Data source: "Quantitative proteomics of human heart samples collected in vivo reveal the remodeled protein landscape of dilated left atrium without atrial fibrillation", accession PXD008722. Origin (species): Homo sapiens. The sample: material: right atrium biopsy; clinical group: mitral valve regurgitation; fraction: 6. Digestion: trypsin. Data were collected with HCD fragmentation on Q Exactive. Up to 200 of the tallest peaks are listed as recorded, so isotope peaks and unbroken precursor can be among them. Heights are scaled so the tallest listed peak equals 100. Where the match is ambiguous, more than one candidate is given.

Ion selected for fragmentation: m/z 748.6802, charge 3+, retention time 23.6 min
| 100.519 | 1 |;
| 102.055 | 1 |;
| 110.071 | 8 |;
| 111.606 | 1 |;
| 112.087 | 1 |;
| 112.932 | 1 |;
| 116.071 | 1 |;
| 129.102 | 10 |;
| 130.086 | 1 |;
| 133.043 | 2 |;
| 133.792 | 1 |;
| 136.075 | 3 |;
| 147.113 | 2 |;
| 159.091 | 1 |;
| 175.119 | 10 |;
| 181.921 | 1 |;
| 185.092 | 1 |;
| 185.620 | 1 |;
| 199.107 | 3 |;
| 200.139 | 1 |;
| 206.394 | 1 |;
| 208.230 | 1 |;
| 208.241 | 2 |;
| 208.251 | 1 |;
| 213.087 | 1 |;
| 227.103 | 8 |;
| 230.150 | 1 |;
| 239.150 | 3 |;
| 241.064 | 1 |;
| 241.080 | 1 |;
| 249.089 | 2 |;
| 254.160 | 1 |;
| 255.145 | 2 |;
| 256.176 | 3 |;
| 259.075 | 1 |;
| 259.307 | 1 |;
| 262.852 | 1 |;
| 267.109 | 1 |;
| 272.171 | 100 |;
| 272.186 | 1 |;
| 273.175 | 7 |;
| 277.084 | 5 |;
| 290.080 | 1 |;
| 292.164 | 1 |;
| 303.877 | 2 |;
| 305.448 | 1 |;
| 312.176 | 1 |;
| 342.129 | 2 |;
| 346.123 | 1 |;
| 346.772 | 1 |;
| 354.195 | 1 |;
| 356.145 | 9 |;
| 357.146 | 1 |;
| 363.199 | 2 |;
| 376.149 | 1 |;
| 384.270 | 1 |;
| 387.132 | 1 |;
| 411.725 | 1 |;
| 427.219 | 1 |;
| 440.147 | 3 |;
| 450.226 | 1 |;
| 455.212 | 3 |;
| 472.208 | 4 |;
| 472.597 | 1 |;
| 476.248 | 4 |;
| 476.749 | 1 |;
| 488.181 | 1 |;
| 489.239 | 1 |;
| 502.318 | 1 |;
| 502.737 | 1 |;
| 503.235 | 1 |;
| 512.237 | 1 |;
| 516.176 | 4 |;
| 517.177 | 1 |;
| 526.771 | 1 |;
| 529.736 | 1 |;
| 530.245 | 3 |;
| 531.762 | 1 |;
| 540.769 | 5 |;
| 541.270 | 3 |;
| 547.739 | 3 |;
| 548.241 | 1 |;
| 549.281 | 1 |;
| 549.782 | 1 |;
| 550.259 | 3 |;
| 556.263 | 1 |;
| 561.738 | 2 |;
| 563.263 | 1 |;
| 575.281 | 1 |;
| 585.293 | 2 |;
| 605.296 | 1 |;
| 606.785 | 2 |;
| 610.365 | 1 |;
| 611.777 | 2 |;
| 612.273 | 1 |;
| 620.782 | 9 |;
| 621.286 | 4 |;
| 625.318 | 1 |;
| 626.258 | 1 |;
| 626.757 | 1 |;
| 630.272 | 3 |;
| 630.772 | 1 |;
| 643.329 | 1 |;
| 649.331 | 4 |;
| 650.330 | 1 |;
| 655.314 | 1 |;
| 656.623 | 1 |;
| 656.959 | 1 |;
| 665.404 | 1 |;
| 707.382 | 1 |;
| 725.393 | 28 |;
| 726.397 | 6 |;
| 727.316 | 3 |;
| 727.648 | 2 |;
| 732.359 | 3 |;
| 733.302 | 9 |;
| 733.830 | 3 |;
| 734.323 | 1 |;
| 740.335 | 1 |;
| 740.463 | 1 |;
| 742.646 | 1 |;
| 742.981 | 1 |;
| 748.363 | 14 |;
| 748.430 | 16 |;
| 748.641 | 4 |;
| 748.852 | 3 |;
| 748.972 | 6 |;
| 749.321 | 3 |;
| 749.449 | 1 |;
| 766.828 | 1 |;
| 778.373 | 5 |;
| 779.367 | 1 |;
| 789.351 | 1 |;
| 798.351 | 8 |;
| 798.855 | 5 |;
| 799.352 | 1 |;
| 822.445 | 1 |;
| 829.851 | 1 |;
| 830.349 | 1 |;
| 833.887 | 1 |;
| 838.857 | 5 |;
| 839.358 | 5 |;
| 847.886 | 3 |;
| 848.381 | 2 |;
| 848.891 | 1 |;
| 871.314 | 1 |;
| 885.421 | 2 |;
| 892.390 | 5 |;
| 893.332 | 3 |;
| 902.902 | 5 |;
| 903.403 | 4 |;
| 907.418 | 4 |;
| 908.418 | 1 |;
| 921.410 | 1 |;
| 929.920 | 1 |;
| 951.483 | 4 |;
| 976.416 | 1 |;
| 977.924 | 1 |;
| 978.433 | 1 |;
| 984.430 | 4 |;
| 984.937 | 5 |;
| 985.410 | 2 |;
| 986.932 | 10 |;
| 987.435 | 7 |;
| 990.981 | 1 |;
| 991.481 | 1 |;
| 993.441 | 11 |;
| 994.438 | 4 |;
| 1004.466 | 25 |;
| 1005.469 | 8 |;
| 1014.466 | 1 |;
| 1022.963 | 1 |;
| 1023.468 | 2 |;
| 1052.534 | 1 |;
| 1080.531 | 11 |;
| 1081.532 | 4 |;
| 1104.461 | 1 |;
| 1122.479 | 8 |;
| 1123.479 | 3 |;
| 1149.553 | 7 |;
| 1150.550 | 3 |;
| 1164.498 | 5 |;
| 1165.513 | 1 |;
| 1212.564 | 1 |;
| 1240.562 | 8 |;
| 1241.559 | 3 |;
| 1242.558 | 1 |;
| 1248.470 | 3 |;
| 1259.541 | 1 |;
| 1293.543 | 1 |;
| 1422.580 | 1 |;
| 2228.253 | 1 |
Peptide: VRKPEDPEEC[Carbamidomethyl]PEEVYDPR (prob. 99%)
Chemical formula: C95H146N26O35S; Calculated mass: 2243.0165 Da; Intensity explained: 61%; Protein's organism: Homo sapiens
Peaks accounted for:
E immonium 102.055
R-NH3 immonium 112.087
C(cam) immonium 133.043
Y immonium 136.075
y1 175.119
internal DP-CO 185.092
internal PE-CO 199.107
internal DP 213.087
internal PE 227.103
b2-NH3 239.150
y2-H2O 254.160
y2-NH3 255.145
b2 256.176
y2 272.171
y2 isotope 273.175
internal EC[Carbamidomethyl] 290.080
internal PED 342.129
b6-H2O++ 354.195
internal PEE 356.145
internal PEE isotope 357.146
b6++ 363.199
internal YDP 376.149
b3 384.270
internal EC[Carbamidomethyl]P 387.132
b7++ 411.725
internal PEEV 455.212
b8++ 476.248
b8++ isotope 476.749
y8++ 502.737
y8++ isotope 503.235
internal PEEC[Carbamidomethyl] 516.176
internal PEEC[Carbamidomethyl] isotope 517.177
b9-H2O++ 531.762
b9++ 540.769
b9++ isotope 541.270
y4 550.259
b5 610.365
b10-H2O++ 611.777
b10-H2O++ isotope 612.273
b10++ 620.782
b10++ isotope 621.286
y5 649.331
y5 isotope 650.330
b6-H2O 707.382
b6 725.393
b6 isotope 726.397
internal PEEVYD 733.302
b12++ 733.830
y6 778.373
b13-H2O++ 789.351
b13++ 798.351
b13++ isotope 798.855
b13++ 2nd isotope 799.352
b7 822.445
b14++ 847.886
b14++ isotope 848.381
y7 907.418
y7 isotope 908.418
b8 951.483
b16-H2O++ 977.924
b16-H2O++ isotope 978.433
b16++ 986.932
b16++ isotope 987.435
y8 1004.466
y8 isotope 1005.469
a9 1052.534
b9 1080.531
b9 isotope 1081.532
y9 1164.498
a10 1212.564
b10 1240.562
b10 isotope 1241.559
b10 2nd isotope 1242.558
y10 1293.543
y11 1422.580